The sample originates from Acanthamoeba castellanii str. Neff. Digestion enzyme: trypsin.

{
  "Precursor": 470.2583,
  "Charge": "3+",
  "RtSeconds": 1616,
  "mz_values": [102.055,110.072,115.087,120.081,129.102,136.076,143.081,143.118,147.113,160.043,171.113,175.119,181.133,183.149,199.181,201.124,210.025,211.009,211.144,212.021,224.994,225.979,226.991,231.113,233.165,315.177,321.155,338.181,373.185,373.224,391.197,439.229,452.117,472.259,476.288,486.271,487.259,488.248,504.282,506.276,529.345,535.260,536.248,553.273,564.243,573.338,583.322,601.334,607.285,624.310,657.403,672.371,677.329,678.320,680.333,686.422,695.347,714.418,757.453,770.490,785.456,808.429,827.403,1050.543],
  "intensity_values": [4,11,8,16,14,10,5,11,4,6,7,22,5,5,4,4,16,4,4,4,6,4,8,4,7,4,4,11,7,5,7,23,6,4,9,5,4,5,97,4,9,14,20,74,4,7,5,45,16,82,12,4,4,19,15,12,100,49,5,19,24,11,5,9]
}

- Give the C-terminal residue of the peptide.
  Arginine [R].

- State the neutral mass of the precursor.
  Using (m/z − 1.00728) × 3, the mass is 1407.753 Da.

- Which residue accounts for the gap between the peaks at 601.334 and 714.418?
  The match is leucine or isoleucine (L/I): gap 113.084, residue mass 113.084.

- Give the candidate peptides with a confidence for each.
  - KFDLPLAANTYR (0.99)

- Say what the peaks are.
  * 175.119 = y1
* 338.181 = y2
* 439.229 = y3
* 553.273 = y4
* 624.310 = y5
* 695.347 = y6
* 808.429 = y7
* 391.197 = b3
* 504.282 = b4
* 601.334 = b5
* 714.418 = b6
* 785.456 = b7
* 321.155 = y2-NH3
* 535.260 = y4-H2O
* 536.248 = y4-NH3
* 607.285 = y5-NH3
* 678.320 = y6-NH3
* 373.185 = b3-H2O
* 486.271 = b4-H2O
* 487.259 = b4-NH3
* 583.322 = b5-H2O
* 476.288 = a4
* 573.338 = a5
* 686.422 = a6
* 115.087 = int. AA-CO
* 143.081 = int. AA
* 183.149 = int. LP-CO
* 211.144 = int. LP
* 120.081 = imm. F
* 136.076 = imm. Y

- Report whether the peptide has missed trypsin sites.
  It contains 1, located after K1.

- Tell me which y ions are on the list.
  y1, y2, y3, y4, y5, y6 and y7.